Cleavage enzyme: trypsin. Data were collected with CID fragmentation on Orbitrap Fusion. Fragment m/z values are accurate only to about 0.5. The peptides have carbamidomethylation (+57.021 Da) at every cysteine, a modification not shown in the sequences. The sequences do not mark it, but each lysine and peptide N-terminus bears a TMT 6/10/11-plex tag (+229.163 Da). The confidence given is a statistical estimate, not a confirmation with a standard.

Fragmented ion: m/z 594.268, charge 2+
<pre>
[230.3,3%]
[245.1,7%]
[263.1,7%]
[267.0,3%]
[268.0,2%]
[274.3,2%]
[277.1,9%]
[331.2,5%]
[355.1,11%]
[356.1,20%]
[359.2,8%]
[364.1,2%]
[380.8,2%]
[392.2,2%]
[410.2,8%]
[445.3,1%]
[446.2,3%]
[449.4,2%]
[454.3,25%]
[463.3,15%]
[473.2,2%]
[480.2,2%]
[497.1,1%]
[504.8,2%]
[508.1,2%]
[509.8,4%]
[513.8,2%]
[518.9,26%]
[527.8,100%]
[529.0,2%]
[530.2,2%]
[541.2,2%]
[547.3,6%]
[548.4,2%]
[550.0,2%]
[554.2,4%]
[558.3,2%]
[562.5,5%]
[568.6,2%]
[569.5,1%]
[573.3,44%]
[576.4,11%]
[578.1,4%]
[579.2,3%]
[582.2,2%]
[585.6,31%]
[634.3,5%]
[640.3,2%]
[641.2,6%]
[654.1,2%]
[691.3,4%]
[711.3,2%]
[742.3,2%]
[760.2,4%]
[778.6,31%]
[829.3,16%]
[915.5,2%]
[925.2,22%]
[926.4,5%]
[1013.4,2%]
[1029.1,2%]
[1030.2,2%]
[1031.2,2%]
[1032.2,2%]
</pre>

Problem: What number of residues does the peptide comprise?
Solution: Residues: 9.

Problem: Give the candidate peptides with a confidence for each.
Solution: SETSGSFED
Est. probability: 0.98

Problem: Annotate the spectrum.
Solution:
y2	263.1
y3	410.2
y5	554.2
y6	641.2
b2	446.2
b3	547.3
b4	634.3
b5	691.3
y2-H2O	245.1
p-H2O++	585.6
b3 13C	548.4

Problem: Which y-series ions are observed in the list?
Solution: y2, y3, y5 and y6.

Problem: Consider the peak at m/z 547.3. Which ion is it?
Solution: What appears at m/z 547.3 is b3, namely the first 3 residues (SET), charge 1+.

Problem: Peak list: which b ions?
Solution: b2, b3, b4 and b5.

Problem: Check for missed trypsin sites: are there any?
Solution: No, none.